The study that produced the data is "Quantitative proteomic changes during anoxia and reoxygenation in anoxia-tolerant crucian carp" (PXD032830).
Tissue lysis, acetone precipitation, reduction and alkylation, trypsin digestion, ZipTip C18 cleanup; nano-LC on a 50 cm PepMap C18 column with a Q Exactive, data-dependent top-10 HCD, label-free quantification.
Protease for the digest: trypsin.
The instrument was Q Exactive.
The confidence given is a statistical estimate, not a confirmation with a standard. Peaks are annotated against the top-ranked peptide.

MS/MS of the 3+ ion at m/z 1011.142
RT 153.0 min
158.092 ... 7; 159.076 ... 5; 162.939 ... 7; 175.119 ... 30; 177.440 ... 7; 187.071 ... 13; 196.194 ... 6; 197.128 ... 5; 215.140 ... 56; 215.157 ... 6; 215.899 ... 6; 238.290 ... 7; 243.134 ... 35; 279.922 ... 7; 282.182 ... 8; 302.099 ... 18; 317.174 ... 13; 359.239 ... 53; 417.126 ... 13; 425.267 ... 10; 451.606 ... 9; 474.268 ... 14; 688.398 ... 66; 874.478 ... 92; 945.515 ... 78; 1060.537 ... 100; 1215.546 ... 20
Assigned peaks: 175.119 [y1 +R]; 359.239 [y3 +AL]; 474.268 [y4 +D]; 688.398 [y6 +TL]; 874.478 [y7 +W]; 945.515 [y8 +A]; 1060.537 [y9 +D]; 243.134 [b2 +LE]; 1215.546 [b10]; 158.092 [y1-NH3]; 215.140 [a2]; 159.076 [internal DA-CO]; 187.071 [internal DA]; 302.099 [internal DAD]; 417.126 [internal DADD]
Putative peptide: LEEAC[Carbamidomethyl]SLHQFQVDADDIDAWTLDALR
Conf.: fairly high
Elemental formula: C131H199N35O46S
Calculated monoisotopic mass: 3030.4029 Da
Cleavages seen: 9 of 25
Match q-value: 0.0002
Precursor neutral mass: 3030.404 Da
Stretches of unproven order: L1-E2, E3-F10, Q11-I17, T21-L22, A24-L25